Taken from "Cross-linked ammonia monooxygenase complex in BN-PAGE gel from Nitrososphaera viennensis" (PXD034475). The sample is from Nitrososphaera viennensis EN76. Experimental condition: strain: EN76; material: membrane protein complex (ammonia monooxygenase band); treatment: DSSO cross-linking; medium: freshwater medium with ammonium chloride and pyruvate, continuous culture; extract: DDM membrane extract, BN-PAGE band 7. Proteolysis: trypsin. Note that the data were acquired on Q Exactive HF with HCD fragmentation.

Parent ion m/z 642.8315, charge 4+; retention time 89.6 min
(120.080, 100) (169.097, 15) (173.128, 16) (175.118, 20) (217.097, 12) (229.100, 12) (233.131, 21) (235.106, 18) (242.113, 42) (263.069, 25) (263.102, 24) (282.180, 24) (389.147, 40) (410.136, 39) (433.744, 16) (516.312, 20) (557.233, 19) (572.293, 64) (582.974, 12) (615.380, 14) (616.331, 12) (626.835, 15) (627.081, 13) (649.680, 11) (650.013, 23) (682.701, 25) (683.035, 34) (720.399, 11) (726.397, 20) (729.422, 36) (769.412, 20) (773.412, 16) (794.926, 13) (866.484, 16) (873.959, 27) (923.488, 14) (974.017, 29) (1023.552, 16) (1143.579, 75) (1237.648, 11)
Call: FDM[+15.9949]IVTVSAHTLEELHNVVIER (confident, 99%)
Mods: oxidation on M3; Elemental formula: C113H182N30O36S; Calculated monoisotopic mass: 2567.3054 Da; Mass error: -3.3 ppm; Intensity explained: 63%; Backbone bonds with an ion: 14 of 21; Stretches of unproven order: F1-D2, S8-A9, T11-L12, E13-L15, V19-E21
Fragment assignments:
* 175.12 = y1
* 516.31 = y4
* 615.38 = y5
* 729.42 = y6
* 866.48 = y7
* 433.74 = y7^2
* 1237.65 = y10
* 726.40 = y12^2
* 794.93 = y13^2
* 873.96 = y15^2
* 582.97 = y15^3
* 923.49 = y16^2
* 974.02 = y17^2
* 649.68 = y17^3
* 1023.55 = y18^2
* 682.70 = y18^3
* 720.40 = y19^3
* 769.41 = y20^3
* 263.10 = b2
* 410.14 = b3
* 235.11 = a2
* 626.84 = p-CH4SO^4
* 263.07 = int DM[+15.9949]
* 120.08 = immonium F
* 627.08 = p-CH4SO^4 13C
* 650.01 = y17^3 13C
* 683.04 = y18^3 13C